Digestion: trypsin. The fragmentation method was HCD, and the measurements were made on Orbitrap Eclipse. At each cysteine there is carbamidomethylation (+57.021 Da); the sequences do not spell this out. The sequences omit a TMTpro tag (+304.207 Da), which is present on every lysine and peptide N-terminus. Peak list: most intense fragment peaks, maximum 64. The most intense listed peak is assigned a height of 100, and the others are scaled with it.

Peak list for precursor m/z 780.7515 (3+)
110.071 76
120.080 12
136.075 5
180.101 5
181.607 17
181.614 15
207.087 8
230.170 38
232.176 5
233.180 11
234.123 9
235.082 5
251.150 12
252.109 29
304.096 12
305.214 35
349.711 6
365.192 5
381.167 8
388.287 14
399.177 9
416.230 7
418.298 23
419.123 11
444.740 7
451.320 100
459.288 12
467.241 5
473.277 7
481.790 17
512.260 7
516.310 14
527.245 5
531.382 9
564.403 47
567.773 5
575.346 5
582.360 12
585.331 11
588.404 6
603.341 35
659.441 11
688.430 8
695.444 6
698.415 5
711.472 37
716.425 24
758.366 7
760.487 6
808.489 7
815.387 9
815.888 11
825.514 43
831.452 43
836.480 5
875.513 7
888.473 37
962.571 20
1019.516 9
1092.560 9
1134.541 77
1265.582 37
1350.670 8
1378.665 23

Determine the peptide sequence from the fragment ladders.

Given a precursor m/z of 780.7515 and a charge of 3+, the neutral mass equals 2339.233 Da.

Take water plus a proton (19.018) as the start and read the y series from the C-terminus:
y1 451.320: +432.302 = K(+304.21)
y2 564.403: +113.083 = L/I
y3 711.472: +147.069 = F
y4 825.514: +114.042 = N
y5 962.571: +137.057 = H
Gap from the last y ion to MH+: 1377.67 = a gap of unknown composition

Take a proton (1.007) as the start and read the b series from the N-terminus:
b2 459.288: +458.281 = a gap that may be G + P, after taking off the terminal +304.21 (this step gives no order)
b3 516.310: +57.022 = G
b4 603.341: +87.031 = S
b5 716.425: +113.084 = L/I
b6 831.452: +115.027 = D
b7 888.473: +57.021 = G
b8 1019.516: +131.043 = M
b9 1134.541: +115.025 = D
b10 1265.582: +131.041 = M
b11 1378.665: +113.083 = L/I

What the steps support is <458.281>GSLDGMDMLHNFLK; they leave the rest open. L = Leu or Ile.

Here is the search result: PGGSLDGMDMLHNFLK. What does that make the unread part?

(+304.21)-PG weighs 458.281, for the gap of 458.281.
Calculated mass 2339.226 Da; observed 2339.233 Da.

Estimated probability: 0.99
What each peak is:
110.07 → Imm-H
120.08 → Imm-F
251.15 → LH internal
252.11 → HN internal
304.10 → DGM internal
305.21 → intact tag
365.19 → LHN internal
399.18 → HNF internal
419.12 → DGMD internal
451.32 → y1
459.29 → b2
473.28 → y5-NH3++
481.79 → y5++
512.26 → LHNF internal
516.31 → b3
564.40 → y2
575.35 → a4
585.33 → b4-H2O
603.34 → b4
688.43 → a5
698.42 → b5-H2O
711.47 → y3
716.43 → b5
758.37 → b12++
808.49 → y4-NH3
815.39 → b13++
815.89 → b13++ iso1
825.51 → y4
831.45 → b6
888.47 → b7
962.57 → y5
1019.52 → b8
1134.54 → b9
1265.58 → b10
1350.67 → a11
1378.67 → b11